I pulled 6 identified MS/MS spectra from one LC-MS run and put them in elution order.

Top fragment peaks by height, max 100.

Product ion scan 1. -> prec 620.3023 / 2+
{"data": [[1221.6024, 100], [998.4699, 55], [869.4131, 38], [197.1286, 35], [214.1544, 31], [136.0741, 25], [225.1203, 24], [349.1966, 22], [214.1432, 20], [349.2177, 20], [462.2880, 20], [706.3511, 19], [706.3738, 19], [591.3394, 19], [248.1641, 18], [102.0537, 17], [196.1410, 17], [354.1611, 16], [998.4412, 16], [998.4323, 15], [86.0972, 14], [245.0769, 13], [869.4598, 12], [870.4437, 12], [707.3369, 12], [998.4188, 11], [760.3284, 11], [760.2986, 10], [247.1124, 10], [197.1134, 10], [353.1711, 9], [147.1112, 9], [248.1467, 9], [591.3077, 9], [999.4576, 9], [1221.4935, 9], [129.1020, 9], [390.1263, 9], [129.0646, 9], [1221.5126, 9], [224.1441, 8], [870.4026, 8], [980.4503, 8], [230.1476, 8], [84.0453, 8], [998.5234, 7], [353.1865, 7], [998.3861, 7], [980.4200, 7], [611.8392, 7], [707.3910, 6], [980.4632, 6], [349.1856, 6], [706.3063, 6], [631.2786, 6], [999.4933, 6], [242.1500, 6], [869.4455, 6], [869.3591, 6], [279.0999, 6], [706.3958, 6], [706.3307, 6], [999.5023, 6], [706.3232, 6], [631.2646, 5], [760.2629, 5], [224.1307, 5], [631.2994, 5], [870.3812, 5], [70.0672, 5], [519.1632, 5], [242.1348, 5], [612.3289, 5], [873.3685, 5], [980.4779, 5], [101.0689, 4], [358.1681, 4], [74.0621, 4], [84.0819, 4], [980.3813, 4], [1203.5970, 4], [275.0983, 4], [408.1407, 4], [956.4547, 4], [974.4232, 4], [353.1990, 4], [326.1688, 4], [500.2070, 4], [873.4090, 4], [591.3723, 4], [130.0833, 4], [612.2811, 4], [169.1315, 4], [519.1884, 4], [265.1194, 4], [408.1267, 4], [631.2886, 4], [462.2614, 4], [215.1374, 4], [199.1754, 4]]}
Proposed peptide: QIEYDELTTK [0.99]
Elemental formula: C54H86N12O21 | Calculated monoisotopic mass: 1238.6030 Da | Explained intensity: 42% | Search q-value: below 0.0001 | Protein match: RNA polymerase sigma factor SigA (sigA, A5VJI3)
Peak identities: y8 at 998.4699 | y7 at 869.4131 | a2 at 214.1544 | Y immonium at 136.0741 | b2-17 at 225.1203 | y3 at 349.2177 | y4 at 462.2880 | y6 at 706.3511 | y5 at 591.3394 | y2 at 248.1641 | E immonium at 102.0537 | b3-17 at 354.1611 | L/I immonium at 86.0972 | b6-18 at 760.3284 | y1 at 147.1112 | y8 13C at 999.4576 | y1-18 at 129.1020 | internal-EYD-18 at 390.1263 | b2-18 at 224.1441 | y2-18 at 230.1476 | E-18 immonium at 84.0453 | b3-18 at 353.1865 | y8-18 at 980.4632 | b5-18 at 631.2786 | b2 at 242.1500 | a1 at 101.0689 | T immonium at 74.0621 | K-17 immonium at 84.0819 | internal-EYD at 408.1407 | b8-18 at 974.4232 | b7-18 at 873.4090 | y1-17 at 130.0833

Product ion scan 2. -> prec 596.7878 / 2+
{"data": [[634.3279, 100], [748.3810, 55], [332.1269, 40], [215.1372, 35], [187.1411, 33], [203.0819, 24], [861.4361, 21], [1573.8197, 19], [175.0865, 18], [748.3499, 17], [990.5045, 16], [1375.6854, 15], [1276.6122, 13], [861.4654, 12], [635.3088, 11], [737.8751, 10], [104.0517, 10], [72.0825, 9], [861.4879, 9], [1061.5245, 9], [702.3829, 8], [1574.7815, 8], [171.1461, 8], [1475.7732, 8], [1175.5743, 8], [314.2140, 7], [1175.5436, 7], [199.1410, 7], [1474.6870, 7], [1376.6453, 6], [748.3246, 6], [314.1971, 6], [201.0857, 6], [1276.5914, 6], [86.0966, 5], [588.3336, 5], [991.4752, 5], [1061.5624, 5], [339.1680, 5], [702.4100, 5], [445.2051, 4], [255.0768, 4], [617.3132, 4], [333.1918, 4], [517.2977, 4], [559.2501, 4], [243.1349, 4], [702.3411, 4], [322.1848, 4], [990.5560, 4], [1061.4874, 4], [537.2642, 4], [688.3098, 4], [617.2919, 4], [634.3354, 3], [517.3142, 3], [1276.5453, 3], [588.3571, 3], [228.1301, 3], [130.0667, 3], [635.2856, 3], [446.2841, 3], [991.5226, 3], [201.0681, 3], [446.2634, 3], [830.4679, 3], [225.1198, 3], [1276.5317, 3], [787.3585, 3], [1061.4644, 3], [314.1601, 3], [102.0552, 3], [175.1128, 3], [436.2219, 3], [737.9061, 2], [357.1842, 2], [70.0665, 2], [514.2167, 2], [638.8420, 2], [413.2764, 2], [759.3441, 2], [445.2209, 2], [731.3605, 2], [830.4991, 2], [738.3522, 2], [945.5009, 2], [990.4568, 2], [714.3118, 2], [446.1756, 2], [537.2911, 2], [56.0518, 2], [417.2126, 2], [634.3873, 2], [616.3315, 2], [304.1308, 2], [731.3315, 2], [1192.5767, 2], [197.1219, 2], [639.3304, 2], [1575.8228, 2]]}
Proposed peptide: MAELNPTNFR [0.99]
Elemental formula: C51H81N15O16S | Calculated monoisotopic mass: 1191.5706 Da | Explained intensity: 49% | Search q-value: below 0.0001
Peak identities: y5 at 634.3279 | y6 at 748.3810 | b3 at 332.1269 | internal-EL-28 at 215.1372 | b2 at 203.0819 | a2 at 175.0865 | y8 at 990.5045 | y7 at 861.4654 | M immonium at 104.0517 | y9 at 1061.5245 | internal-AE at 201.0857 | L/I immonium at 86.0966 | b4 at 445.2051 | y5-17 at 617.3132 | b5 at 559.2501 | internal-EL at 243.1349 | y2 at 322.1848 | internal-LN at 228.1301 | y8 13C at 991.5226 | internal-EL-18 at 225.1198 | E immonium at 102.0552 | y1 at 175.1128 | y3 at 436.2219 | P immonium at 70.0665 | y6-17 at 731.3605 | y4 at 537.2911 | a4 at 417.2126 | y5-18 at 616.3315 | a3 at 304.1308 | precursor at 1192.5767

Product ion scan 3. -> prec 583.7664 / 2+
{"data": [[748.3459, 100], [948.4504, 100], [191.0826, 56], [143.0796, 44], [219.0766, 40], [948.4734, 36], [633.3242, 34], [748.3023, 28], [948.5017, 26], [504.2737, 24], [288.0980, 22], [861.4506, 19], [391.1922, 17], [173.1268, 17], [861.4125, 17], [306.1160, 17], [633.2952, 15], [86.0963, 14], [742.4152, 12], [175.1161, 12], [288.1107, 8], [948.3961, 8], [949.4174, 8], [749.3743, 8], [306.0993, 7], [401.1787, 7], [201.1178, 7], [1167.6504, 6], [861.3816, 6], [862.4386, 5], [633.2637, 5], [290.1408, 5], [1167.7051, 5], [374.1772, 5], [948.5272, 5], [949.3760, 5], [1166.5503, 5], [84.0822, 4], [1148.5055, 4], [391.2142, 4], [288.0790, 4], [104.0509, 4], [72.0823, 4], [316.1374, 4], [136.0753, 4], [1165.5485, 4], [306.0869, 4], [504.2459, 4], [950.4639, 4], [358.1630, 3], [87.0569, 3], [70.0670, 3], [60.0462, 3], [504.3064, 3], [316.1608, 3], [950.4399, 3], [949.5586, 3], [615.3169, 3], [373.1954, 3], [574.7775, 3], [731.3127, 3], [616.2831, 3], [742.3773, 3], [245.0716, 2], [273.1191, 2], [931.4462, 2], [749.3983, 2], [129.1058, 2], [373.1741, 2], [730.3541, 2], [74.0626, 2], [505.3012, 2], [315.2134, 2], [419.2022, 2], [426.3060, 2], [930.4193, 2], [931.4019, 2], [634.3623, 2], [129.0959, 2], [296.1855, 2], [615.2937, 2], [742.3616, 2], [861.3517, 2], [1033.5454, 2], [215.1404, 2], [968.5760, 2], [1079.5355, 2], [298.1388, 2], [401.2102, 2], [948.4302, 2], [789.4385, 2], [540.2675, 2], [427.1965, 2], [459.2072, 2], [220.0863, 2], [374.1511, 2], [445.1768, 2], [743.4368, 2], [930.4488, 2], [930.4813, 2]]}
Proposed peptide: SMSIDELTDR [0.99]
Elemental formula: C46H79N13O20S | Calculated monoisotopic mass: 1165.5285 Da | Explained intensity: 49% | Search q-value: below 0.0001 | Protein match: Glutamate--tRNA ligase (gltX, A5VKT4)
Peak identities: y6 at 748.3459 | a2 at 191.0826 | b2 at 219.0766 | y8 at 948.4734 | y5 at 633.3242 | y4 at 504.2737 | b3-18 at 288.0980 | y3 at 391.1922 | y7 at 861.4125 | b3 at 306.1160 | L/I immonium at 86.0963 | y1 at 175.1161 | b4-18 at 401.1787 | y2 at 290.1408 | y3-17 at 374.1772 | M immonium at 104.0509 | internal-IDE at 358.1630 | a1 at 60.0462 | y5-18 at 615.3169 | precursor-18^2 at 574.7775 | y6-17 at 731.3127 | y5-17 at 616.2831 | internal-DE at 245.0716 | y2-17 at 273.1191 | y8-17 at 931.4462 | y3-18 at 373.1741 | y6-18 at 730.3541 | T immonium at 74.0626 | b4 at 419.2022 | internal-LT at 215.1404 | y9 at 1079.5355 | y9^2 at 540.2675 | internal-DELT at 459.2072 | y8-18 at 930.4488

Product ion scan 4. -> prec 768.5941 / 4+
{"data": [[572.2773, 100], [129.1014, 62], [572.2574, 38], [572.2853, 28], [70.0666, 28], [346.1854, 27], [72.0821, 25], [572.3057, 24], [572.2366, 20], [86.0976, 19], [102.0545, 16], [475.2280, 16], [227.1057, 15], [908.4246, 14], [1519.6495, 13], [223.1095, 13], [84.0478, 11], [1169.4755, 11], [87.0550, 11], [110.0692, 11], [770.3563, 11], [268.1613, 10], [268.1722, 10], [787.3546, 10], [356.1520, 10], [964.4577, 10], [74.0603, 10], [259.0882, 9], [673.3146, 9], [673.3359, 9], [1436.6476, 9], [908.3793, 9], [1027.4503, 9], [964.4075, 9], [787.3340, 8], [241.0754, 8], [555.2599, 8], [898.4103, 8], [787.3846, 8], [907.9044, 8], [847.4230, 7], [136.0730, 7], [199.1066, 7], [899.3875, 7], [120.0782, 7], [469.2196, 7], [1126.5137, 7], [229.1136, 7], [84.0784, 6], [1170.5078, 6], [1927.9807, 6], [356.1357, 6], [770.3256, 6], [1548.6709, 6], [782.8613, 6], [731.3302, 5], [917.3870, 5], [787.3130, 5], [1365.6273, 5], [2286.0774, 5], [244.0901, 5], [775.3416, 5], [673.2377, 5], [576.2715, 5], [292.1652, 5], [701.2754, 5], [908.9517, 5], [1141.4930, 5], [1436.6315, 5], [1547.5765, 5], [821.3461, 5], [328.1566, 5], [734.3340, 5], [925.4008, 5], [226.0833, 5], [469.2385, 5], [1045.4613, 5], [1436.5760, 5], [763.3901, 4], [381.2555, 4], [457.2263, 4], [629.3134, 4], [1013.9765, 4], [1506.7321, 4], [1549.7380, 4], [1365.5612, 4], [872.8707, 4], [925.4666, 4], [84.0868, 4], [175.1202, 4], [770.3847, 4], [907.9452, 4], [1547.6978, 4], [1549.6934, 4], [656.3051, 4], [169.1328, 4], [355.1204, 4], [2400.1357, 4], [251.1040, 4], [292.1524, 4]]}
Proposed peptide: SYKPEELFDEDGHPVALVEENTPEGNR [0.99]
Elemental formula: C133H199N35O49 | Calculated monoisotopic mass: 3070.4156 Da | Explained intensity: 54% | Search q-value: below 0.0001
Peak identities: y5 at 572.2773 | P immonium at 70.0666 | y3 at 346.1854 | V immonium at 72.0821 | L/I immonium at 86.0976 | E immonium at 102.0545 | y4 at 475.2280 | internal-PE at 227.1057 | y17-18^2 at 908.4246 | a2 at 223.1095 | N immonium at 87.0550 | H immonium at 110.0692 | y7-17 at 770.3563 | y7 at 787.3546 | internal-PEE at 356.1520 | b17^2 at 964.4577 | T immonium at 74.0603 | y6 at 673.3359 | y9-18 at 1027.4503 | b9^2 at 555.2599 | y24^3 at 898.4103 | b16^2 at 907.9044 | b7 at 847.4230 | Y immonium at 136.0730 | internal-TP at 199.1066 | y8-17 at 899.3875 | F immonium at 120.0782 | y10-18 at 1126.5137 | y4-18^2 at 229.1136 | K-17 immonium at 84.0784 | b17 at 1927.9807 | internal-PEELFD at 731.3302 | internal-EN at 244.0901 | internal-YK at 292.1652 | y17-17^2 at 908.9517 | y6-18^2 at 328.1566 | b6 at 734.3340 | internal-EN-18 at 226.0833 | internal-PEEL at 469.2385 | y9 at 1045.4613 | internal-PVAL at 381.2555 | y4-18 at 457.2263 | y11^2 at 629.3134 | b18^2 at 1013.9765 | y14-18 at 1506.7321 | y1 at 175.1202 | b13 at 1547.6978 | y6-17 at 656.3051 | b2 at 251.1040

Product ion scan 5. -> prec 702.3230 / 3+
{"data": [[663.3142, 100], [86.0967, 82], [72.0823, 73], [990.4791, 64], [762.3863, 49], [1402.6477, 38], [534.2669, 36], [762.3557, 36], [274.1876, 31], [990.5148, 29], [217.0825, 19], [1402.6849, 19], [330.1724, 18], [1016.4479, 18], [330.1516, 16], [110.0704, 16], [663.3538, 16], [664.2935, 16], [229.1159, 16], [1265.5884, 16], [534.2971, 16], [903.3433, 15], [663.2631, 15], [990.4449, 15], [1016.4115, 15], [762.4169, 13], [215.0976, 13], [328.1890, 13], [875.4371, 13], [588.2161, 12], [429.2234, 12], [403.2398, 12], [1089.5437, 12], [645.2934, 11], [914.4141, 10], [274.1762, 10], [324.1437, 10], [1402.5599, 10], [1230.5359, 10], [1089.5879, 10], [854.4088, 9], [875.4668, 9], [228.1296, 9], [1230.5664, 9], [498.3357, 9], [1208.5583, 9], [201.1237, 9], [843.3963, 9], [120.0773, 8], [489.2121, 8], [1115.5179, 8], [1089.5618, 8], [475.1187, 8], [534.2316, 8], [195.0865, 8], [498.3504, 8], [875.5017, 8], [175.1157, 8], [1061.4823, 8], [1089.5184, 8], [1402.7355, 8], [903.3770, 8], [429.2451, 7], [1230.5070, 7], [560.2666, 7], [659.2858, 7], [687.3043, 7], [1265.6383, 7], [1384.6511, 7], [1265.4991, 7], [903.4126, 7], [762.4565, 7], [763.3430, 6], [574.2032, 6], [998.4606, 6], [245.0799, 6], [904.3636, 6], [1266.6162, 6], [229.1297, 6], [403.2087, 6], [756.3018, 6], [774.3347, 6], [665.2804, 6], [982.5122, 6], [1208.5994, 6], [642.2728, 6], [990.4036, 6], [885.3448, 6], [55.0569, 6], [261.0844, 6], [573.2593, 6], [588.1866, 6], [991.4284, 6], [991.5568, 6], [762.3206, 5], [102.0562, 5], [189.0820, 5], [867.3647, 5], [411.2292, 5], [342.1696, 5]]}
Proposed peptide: TDLVDDDELVDLVEMEVR [0.99]
Elemental formula: C88H145N21O36S | Calculated monoisotopic mass: 2103.9882 Da | Explained intensity: 50% | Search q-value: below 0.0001 | Protein match: Elongation factor Tu (tuf, A5VJ92)
Peak identities: y5 at 663.3142 | L/I immonium at 86.0967 | V immonium at 72.0823 | y8 at 990.4791 | y6 at 762.3863 | y4 at 534.2669 | y2 at 274.1876 | b2 at 217.0825 | b3 at 330.1724 | b9 at 1016.4479 | internal-DL at 229.1159 | b8 at 903.3433 | internal-DLV at 328.1890 | y7-18^2 at 429.2234 | y3 at 403.2398 | y5-18 at 645.2934 | b11 at 1230.5359 | y7 at 875.4668 | internal-DL-28 at 201.1237 | b10 at 1115.5179 | y9 at 1089.5618 | y1 at 175.1157 | b4 at 429.2451 | b6 at 659.2858 | b9-18 at 998.4606 | internal-DE at 245.0799 | b7-18 at 756.3018 | b7 at 774.3347 | b8-18 at 885.3448 | E immonium at 102.0562 | a2 at 189.0820 | b4-18 at 411.2292

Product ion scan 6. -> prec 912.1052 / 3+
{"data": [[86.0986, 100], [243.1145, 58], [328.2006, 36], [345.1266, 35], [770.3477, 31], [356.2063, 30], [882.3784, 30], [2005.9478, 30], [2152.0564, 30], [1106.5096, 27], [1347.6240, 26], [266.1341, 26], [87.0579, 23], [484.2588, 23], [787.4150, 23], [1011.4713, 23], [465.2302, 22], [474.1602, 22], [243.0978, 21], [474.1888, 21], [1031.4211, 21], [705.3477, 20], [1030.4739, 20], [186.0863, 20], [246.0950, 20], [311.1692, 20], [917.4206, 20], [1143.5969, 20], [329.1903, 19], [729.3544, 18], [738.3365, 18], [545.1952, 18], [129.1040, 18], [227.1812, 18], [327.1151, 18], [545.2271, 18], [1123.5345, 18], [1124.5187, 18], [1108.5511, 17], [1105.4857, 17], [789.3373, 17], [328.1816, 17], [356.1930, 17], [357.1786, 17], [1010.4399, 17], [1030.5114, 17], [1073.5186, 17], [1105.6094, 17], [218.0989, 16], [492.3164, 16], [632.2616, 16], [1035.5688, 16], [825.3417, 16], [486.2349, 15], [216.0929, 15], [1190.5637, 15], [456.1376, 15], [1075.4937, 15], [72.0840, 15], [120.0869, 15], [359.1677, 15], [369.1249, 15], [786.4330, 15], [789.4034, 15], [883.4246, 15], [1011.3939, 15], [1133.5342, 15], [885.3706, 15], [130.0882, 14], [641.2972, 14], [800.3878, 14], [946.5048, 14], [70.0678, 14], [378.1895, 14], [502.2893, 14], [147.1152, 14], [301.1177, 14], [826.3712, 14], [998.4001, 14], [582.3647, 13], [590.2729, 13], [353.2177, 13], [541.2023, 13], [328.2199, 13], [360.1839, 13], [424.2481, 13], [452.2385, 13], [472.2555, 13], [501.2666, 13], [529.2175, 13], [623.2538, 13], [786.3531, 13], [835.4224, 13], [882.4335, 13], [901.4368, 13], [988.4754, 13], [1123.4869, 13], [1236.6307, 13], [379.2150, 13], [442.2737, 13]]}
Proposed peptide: AGNIILFFDEIHQIIGAGSTGDSSGSK [0.99]
Elemental formula: C120H188N32O41 | Calculated monoisotopic mass: 2733.3610 Da | Explained intensity: 34% | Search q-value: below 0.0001 | Protein match: ATPase AAA-2 domain protein (Lreu_0045, A5VHJ7)
Peak identities: L/I immonium at 86.0986 | b3 at 243.1145 | a4 at 328.2006 | y10 at 882.3784 | y20 at 2005.9478 | y13-17 at 1106.5096 | y15-17 at 1347.6240 | N immonium at 87.0579 | y5 at 465.2302 | internal-GAG at 186.0863 | y8 at 738.3365 | y1-18 at 129.1040 | y13 at 1123.5345 | y22-18^2 at 1124.5187 | y13-18 at 1105.4857 | b4 at 356.1930 | y12 at 1010.4399 | y9 at 825.3417 | y22^2 at 1133.5342 | y1-17 at 130.0882 | b18-18^2 at 946.5048 | y4 at 378.1895 | y1 at 147.1152 | b6 at 582.3647 | y4-18 at 360.1839 | b5-17 at 452.2385 | y14 at 1236.6307 | internal-IHQ at 379.2150

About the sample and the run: The sample: organism: Lactobacillus reuteri; strain: ATCC 23272; material: cell pellet; time: 60 h growth; medium: MRS broth, anaerobic. enzyme=trypsin. Data were collected on TripleTOF 5600.